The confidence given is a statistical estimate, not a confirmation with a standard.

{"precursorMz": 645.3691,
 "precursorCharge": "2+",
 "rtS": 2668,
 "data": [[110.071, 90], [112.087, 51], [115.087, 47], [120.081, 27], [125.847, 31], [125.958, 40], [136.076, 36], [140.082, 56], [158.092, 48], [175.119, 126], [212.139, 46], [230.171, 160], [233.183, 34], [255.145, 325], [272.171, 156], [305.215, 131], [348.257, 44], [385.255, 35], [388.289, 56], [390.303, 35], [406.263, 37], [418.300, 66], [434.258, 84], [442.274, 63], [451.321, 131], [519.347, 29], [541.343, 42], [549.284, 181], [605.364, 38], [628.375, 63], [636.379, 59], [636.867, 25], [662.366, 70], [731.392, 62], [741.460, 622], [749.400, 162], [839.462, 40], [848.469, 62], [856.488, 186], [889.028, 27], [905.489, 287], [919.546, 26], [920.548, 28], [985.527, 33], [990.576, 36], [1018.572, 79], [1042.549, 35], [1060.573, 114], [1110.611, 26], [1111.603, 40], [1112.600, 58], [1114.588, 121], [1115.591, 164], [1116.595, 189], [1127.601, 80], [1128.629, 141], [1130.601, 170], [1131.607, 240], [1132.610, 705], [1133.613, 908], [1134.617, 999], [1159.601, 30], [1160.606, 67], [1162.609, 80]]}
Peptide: (tmtpro)-EDLSVGLPR
Conf.: very likely, 90%
Calculated mass: 1288.7312 Da
Matched intensity: 36%
Bonds covered: 8 of 8
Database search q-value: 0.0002
Taxon: Homo sapiens
Order not fixed by the main ion series: none
Ions assigned:
112.087: imm. R-NH3
158.092: y(1)-NH3
175.119: y(1)
255.145: y(2)-NH3
272.171: y(2)
305.215: tag ion
385.255: y(3)
406.263: a(1)
434.258: b(1)
442.274: y(4)
541.343: y(5)
549.284: b(2)
628.375: y(6)
662.366: b(3)
731.392: b(4)-H2O
741.460: y(7)
749.400: b(4)
839.462: y(8)-NH3
848.469: b(5)
856.488: y(8)
905.489: b(6)
990.576: a(7)
1018.572: b(7)

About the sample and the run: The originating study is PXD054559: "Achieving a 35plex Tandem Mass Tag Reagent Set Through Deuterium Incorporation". The sample originates from Homo sapiens. Conditions of this sample: material: cells. Peptides were produced with trypsin as the protease. Fragment ions were generated by HCD.